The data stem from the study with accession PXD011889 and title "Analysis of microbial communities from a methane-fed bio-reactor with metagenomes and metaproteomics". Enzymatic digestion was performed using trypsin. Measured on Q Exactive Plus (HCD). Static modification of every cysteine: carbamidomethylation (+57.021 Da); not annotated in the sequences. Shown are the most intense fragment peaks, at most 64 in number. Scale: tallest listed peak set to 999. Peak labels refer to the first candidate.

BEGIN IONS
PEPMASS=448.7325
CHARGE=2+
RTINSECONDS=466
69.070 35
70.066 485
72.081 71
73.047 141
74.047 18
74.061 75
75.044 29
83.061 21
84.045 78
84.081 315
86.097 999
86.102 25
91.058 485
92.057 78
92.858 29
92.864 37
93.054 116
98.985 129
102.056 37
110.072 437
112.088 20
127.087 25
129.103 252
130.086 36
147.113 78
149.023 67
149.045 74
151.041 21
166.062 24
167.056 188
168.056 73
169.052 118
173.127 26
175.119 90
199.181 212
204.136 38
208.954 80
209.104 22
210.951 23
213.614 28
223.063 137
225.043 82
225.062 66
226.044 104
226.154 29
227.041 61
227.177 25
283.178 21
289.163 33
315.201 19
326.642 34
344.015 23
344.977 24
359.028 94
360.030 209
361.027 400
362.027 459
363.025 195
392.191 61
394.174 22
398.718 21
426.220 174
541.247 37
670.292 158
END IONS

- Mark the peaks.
  175.119 y1, 289.163 y3, 426.220 y4, 213.614 y4++, 541.247 y5, 670.292 y6, 392.191 y7++, 227.177 b2, 326.642 y6-H2O++, 199.181 a2, 84.045 Imm-E-H2O, 86.097 Imm-L/I, 102.056 Imm-E, 110.072 Imm-H, 112.088 Imm-R-NH3

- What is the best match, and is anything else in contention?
  IIEDHGGR
Est. probability: 98%

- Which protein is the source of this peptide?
  histidine kinase (ntrY, A0A9W6GUT3, Methylocystis echinoides), residues 679 to 686.

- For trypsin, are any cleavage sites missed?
  Zero missed sites.